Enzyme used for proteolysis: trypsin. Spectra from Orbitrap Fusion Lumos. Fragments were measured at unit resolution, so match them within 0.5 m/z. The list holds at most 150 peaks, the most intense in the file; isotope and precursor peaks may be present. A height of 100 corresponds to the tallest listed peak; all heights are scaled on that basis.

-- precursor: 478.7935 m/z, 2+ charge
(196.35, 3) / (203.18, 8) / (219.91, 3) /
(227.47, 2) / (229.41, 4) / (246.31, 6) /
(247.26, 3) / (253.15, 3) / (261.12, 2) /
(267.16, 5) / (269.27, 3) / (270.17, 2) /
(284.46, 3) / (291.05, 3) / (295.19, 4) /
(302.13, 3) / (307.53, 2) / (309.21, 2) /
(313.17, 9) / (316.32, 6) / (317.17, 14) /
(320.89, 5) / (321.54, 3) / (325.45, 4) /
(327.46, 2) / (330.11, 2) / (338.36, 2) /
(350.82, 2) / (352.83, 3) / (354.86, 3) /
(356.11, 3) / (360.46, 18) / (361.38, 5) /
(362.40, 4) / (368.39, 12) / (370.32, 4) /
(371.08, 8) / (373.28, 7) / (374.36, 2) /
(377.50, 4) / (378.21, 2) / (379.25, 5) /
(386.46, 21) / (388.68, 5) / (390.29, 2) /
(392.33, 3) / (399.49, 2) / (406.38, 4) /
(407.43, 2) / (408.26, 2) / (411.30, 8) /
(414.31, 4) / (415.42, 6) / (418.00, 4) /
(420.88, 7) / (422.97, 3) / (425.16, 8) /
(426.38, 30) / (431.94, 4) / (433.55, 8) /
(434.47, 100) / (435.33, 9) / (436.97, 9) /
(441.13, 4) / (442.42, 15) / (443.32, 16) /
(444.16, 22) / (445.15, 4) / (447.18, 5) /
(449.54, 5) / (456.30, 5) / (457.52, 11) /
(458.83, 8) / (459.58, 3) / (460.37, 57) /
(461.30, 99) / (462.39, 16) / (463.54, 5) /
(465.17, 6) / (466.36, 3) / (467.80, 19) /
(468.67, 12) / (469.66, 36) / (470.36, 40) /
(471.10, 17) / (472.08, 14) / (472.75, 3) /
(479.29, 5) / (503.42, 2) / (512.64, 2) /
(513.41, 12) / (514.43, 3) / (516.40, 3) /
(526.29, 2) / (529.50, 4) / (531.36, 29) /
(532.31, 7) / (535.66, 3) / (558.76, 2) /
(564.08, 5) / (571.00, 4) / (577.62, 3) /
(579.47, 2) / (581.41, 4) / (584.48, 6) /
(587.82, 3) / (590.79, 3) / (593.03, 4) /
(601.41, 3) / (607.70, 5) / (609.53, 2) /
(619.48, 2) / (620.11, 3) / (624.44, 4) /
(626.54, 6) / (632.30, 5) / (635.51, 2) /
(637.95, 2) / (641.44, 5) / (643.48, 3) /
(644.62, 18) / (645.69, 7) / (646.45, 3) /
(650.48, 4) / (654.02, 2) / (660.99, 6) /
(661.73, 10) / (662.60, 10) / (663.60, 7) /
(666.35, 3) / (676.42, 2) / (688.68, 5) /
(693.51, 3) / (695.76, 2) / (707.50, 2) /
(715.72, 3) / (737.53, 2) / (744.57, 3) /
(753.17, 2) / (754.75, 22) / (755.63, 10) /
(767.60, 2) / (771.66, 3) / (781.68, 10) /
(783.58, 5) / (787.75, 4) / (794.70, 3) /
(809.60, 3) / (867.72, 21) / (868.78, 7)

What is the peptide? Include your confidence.
AAAVLSQILA
Match probability: 99%

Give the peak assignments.
469.66 -> precursor-H2O++ | 426.38 -> b5 or y4-H2O | 531.36 -> y5 | 444.16 -> y4 | 867.72 -> b9 | 644.62 -> y6 | 513.41 -> b6 | 313.17 -> b4 | 203.18 -> y2 | 532.31 -> y5 iso1 | 868.78 -> b9 iso1 | 645.69 -> y6 iso1 | 316.32 -> y3 | 641.44 -> b7 | 445.15 -> y4 iso1

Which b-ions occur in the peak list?
b4, b6, b7 and b9.

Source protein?
ER membrane protein complex subunit 3 (SELMODRAFT_179181, D8SEY5), residues 243 to 252.